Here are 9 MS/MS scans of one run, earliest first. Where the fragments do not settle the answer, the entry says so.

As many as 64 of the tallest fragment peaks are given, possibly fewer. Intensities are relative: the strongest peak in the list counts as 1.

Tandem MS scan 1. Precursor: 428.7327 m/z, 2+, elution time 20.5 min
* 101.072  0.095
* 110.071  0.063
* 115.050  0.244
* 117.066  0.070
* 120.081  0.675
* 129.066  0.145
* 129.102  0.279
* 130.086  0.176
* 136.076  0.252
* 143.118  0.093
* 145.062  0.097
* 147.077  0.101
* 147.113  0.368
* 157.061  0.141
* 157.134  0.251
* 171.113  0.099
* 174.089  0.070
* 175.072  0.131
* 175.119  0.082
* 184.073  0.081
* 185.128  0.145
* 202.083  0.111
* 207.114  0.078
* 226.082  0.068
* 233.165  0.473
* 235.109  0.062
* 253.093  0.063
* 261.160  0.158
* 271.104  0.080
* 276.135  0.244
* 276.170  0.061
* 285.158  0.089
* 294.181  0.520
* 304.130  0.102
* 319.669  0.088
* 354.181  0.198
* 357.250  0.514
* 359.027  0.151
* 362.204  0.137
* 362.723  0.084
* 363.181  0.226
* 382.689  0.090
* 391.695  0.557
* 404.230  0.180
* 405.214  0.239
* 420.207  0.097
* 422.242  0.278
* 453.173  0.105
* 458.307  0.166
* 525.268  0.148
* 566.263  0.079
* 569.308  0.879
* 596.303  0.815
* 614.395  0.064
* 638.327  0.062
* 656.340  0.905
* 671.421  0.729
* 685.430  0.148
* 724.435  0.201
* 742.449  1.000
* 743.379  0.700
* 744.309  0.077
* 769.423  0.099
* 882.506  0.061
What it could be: {"LFAYNTK": "90%"}
Chemical formula: C41H61N9O11 | Precursor error: +2.1 ppm | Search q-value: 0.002 | From protein: D-lactate dehydrogenase (Cytochrome) (Celly_2821, F0RBI8)
Fragment ions:
120.081: imm. F
129.102: y1-H2O
130.086: y1-NH3
136.076: imm. Y
147.113: y1
233.165: a2
261.160: b2
362.204: y3
363.181: y6-H2O 2+
525.268: y4
596.303: y5
743.379: y6
Another precursor seems to contribute: GGSSFQFK [z=2] - b2 115.050, b3 202.083, y2 294.181, y3 422.242, y4 569.308, y5 656.340

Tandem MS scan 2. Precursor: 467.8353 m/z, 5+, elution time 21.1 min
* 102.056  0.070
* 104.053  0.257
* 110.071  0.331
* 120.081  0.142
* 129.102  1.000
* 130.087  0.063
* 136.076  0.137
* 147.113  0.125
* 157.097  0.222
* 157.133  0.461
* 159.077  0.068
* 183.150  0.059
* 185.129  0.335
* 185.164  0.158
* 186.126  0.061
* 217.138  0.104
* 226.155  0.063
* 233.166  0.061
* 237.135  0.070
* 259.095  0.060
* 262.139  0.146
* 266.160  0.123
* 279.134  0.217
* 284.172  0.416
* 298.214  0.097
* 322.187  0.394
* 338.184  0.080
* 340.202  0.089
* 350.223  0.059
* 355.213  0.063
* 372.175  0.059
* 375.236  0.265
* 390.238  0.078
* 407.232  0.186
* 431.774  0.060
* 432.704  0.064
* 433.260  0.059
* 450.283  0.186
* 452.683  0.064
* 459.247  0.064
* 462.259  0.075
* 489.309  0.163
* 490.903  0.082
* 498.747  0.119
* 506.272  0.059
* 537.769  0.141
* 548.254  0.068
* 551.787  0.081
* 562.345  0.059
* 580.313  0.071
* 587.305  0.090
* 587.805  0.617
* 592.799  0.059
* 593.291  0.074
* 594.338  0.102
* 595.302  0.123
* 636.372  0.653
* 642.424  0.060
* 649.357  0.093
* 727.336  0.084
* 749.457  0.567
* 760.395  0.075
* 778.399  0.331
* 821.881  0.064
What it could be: {"MLVHLVGDMHQPLHAGHAEDK": "90%"}
Chemical formula: C101H159N31O29S2 | Precursor error: +1.7 ppm | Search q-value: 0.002 | From protein: S1/P1 nuclease (Celly_0503, F0RA09)
Fragment ions:
102.056: imm. E
104.053: imm. M
110.071: imm. H
129.102: y1-H2O
130.087: y1-NH3
147.113: y1
217.138: a2
262.139: y2
432.704: y8 2+
490.903: y13 3+
498.747: b9 2+
537.769: y10 2+
548.254: y15 3+
592.799: y11-H2O 2+
593.291: y11-NH3 2+
594.338: b5
727.336: y7
821.881: y15 2+

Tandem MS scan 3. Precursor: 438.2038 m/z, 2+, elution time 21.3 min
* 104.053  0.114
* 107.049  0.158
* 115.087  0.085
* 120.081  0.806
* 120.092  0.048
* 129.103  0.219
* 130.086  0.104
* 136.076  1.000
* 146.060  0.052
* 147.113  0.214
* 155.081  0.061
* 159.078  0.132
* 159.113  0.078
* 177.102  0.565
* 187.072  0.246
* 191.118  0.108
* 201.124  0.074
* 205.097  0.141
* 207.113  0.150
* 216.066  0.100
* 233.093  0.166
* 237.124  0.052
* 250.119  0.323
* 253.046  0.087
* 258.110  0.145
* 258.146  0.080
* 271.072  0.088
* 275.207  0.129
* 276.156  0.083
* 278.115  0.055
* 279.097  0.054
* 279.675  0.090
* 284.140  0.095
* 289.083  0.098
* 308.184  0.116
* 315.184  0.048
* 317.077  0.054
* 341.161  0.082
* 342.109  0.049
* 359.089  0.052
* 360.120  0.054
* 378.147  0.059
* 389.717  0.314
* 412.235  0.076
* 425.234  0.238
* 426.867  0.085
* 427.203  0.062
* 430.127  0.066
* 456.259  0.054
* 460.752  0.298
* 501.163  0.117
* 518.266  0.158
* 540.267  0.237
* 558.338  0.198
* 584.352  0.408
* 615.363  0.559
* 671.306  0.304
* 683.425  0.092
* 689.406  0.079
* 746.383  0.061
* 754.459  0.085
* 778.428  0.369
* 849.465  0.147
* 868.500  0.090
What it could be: {"GFMTYEK": "60%", "something else": "40%"}
Fragment ions:
104.053: imm. M
120.081: imm. F
129.103: y1-H2O
130.086: y1-NH3
136.076: imm. Y
147.113: y1
177.102: a2
205.097: b2
258.146: y2-H2O
276.156: y2
540.267: y4
671.306: y5
Another precursor seems to contribute: NYDAAYGPWKK [z=3] - y2 275.207, b2 278.115, y4 558.338, y5 615.363, y6 778.428, y7 849.465

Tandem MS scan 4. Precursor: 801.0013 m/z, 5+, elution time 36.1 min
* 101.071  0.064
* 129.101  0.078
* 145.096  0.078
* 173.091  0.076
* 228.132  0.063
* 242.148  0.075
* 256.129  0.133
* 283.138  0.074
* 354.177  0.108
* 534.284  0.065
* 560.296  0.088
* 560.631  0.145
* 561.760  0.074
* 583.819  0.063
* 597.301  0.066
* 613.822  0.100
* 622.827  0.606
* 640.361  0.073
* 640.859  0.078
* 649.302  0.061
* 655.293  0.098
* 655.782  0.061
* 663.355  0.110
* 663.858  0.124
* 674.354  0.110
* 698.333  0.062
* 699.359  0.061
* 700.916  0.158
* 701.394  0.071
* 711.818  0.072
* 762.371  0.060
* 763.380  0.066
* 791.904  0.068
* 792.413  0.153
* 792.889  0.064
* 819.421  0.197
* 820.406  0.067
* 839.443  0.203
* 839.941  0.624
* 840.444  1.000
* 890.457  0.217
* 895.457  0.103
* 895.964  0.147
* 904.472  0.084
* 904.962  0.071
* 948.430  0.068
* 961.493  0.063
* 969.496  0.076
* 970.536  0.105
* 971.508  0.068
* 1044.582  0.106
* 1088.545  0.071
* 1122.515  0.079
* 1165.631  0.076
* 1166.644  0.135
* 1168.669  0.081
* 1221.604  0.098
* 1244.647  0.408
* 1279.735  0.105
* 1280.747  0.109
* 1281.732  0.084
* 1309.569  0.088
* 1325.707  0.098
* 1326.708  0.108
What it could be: no peptide assigned

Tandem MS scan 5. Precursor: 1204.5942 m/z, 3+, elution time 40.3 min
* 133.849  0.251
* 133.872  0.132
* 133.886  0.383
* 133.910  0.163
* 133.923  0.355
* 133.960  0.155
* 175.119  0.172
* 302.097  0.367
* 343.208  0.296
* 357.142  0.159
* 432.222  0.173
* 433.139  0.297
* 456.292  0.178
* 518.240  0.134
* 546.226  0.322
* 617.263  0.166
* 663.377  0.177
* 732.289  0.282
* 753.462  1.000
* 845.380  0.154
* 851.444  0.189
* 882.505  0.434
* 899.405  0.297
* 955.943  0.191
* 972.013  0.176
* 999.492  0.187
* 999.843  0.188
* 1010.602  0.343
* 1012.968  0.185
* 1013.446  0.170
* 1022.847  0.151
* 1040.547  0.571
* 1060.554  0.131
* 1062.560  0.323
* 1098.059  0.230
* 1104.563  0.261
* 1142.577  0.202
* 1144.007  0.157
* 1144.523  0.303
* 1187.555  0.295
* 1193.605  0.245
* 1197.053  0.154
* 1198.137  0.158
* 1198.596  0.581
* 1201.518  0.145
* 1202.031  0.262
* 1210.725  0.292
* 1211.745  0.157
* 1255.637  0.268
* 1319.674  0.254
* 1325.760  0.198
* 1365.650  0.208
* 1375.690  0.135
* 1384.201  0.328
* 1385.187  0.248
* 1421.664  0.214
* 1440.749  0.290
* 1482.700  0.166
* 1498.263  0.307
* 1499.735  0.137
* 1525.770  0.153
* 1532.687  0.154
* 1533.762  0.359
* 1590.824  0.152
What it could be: not identified

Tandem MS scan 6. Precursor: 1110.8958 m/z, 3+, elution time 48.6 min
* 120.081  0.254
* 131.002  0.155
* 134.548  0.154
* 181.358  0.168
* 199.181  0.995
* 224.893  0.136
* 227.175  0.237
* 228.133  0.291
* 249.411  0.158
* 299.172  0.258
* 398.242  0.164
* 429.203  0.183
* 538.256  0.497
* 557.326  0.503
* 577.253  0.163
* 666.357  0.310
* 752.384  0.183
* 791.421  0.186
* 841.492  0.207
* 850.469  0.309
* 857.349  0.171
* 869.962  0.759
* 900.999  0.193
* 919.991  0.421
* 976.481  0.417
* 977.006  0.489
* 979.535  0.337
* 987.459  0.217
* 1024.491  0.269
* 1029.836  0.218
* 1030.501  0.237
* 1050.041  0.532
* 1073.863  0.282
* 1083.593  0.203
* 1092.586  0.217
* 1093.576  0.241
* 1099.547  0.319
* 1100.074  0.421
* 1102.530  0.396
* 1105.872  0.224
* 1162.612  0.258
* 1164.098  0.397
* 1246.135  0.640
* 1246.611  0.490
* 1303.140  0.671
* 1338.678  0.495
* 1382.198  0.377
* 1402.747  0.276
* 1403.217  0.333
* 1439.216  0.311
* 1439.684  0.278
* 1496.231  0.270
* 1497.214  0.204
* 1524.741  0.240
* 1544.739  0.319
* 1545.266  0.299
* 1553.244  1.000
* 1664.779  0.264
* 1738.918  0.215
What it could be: {"LIGGNNSANYEVFNVGTGTGSSVLEAIKSFER": "90%"}
Chemical formula: C145H228N40O50 | Precursor error: +3.8 ppm | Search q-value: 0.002 | From protein: UDP-glucose 4-epimerase (Celly_1621, F0RAA1)
Fragment ions:
120.081: imm. F
199.181: a2
227.175: b2
228.133: internal IGG
538.256: y4
666.357: y5
850.469: y7
869.962: y17 2+
979.535: y8
987.459: b10-NH3
1050.041: y20 2+
1092.586: y9
1164.098: y22 2+
1738.918: y17

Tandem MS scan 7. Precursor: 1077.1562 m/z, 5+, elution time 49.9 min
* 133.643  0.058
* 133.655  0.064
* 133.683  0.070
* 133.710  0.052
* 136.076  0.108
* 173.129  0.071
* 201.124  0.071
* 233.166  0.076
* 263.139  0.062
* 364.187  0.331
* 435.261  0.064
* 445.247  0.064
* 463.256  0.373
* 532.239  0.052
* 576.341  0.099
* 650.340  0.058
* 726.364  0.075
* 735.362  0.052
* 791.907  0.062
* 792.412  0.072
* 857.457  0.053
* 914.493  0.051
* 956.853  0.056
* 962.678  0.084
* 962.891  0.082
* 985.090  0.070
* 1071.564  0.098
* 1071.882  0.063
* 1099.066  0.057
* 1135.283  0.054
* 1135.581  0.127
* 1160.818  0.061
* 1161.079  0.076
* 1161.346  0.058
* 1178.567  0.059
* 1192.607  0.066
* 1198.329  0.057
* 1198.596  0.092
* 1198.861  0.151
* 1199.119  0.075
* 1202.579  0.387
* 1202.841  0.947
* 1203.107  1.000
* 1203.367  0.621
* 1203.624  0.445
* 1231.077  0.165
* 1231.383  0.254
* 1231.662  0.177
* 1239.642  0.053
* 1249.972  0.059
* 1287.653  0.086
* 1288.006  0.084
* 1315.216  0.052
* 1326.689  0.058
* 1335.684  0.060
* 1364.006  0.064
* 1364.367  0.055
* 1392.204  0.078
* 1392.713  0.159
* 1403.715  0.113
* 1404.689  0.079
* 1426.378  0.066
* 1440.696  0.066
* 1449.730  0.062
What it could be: no peptide assigned

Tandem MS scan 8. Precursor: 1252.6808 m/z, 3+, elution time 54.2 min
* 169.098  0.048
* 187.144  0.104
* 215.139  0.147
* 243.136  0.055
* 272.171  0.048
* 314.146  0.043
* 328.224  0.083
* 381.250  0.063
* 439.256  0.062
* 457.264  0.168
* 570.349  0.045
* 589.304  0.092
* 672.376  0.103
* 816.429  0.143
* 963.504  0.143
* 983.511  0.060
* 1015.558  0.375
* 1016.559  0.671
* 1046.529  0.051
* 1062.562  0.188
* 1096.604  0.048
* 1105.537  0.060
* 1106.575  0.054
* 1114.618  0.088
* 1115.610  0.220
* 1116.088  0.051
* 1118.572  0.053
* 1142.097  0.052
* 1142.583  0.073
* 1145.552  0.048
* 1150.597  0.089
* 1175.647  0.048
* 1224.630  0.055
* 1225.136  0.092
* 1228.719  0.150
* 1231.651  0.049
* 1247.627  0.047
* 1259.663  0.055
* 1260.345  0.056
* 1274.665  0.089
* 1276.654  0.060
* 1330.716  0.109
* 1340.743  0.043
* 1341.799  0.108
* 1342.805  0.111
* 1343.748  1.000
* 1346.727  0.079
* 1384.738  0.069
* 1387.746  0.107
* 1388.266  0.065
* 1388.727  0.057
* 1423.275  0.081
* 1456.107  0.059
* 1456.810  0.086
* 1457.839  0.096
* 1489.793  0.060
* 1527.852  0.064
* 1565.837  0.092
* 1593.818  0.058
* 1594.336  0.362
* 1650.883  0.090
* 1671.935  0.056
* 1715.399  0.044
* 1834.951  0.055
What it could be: not identified

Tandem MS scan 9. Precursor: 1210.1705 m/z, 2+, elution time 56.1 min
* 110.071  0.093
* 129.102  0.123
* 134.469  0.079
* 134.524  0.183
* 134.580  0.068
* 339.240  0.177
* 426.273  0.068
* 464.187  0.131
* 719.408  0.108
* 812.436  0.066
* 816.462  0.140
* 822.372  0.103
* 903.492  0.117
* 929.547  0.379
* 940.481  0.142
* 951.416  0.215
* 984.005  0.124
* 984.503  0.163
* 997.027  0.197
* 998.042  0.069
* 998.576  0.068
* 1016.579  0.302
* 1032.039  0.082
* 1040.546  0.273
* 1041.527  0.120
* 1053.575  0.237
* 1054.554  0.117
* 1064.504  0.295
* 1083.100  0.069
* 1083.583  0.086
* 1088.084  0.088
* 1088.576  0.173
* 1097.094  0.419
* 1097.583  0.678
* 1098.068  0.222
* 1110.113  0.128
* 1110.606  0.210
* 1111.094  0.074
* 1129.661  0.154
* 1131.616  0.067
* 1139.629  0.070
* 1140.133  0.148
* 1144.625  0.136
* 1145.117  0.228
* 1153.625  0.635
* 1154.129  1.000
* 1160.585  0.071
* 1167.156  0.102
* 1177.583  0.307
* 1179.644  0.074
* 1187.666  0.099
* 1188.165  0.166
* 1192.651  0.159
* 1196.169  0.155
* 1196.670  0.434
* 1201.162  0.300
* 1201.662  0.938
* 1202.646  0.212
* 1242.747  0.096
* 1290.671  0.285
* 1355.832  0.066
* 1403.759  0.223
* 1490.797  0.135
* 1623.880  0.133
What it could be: {"[Gln->pyro-Glu]-QKVSTQFFDLLIKNTLEVANK": "60%", "something else": "40%"}
Fragment ions:
129.102: y1-H2O
998.576: y9-H2O
1016.579: y9
1064.504: b9
1129.661: y10
1160.585: b10-NH3
1177.583: b10
1201.162: prec-H2O 2+
1201.662: prec-NH3 2+
1242.747: y11
1290.671: b11
1355.832: y12
1403.759: b12

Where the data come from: Species in the dataset: Cellulophaga lytica and Pseudosulfitobacter pseudonitzschiae. Recorded for this sample: material: cells from agar colonies; medium: RMAR agar (1.2% agar). Digestion protease: trypsin. Instrument: Orbitrap Exploris 480, HCD.